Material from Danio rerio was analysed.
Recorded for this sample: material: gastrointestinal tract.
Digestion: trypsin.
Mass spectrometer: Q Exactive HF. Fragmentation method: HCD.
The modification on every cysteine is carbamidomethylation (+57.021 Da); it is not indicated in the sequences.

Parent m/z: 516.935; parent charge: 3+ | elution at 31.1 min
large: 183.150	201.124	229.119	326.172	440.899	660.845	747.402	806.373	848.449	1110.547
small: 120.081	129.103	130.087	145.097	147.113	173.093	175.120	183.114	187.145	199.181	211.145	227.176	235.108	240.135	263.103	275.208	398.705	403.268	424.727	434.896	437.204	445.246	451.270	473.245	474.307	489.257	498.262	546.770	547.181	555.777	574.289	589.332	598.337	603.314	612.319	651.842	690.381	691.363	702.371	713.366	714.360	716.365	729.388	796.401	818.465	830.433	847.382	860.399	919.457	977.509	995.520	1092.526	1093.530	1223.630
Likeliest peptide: VEPLDFTGTDAQKK - firm
Modified residues: none
Monoisotopic mass: 1547.7831 Da
Backbone bonds with an ion: 12 of 13
Protein: Beta-hexosaminidase (hexb, A2BHD8)
Measured neutral mass: 1547.783 Da
Residues the ladder does not order: V1-E2
Fragment annotation: 201.124 [a2+]; 229.119 [b2+]; 183.150 [int(PL-CO)]; 660.845 [y12++]; 1110.547 [y10+]; 326.172 [b3+]; 747.402 [y7+]; 848.449 [y8+]; 440.899 [y12+++]; 995.520 [y9+]; 211.145 [int(PL)]; 555.777 [y10++]; 129.103 [y1-H2O+]; 612.319 [y11++]; 474.307 [y4+]; 589.332 [y5+]; 120.081 [immonium F]; 147.113 [y1+]; 1223.630 [y11+]; 275.208 [y2+]; 498.262 [y9++]; 690.381 [y6+]; 235.108 [int(DF-CO)]; 651.842 [y12-H2O++]; 546.770 [y10-H2O++]; 424.727 [y8++]; 603.314 [y11-H2O++]; 130.087 [y1-NH3+]; 716.365 [y13-H2O++]; 1093.530 [y10-H2O+ iso1]; 403.268 [y3+]; 263.103 [int(DF)]; 1092.526 [y10-H2O+]; 830.433 [y8-H2O+]; 574.289 [int(PLDFT)]; 489.257 [y9-H2O++]; 977.509 [y9-H2O+]; 729.388 [y7-H2O+]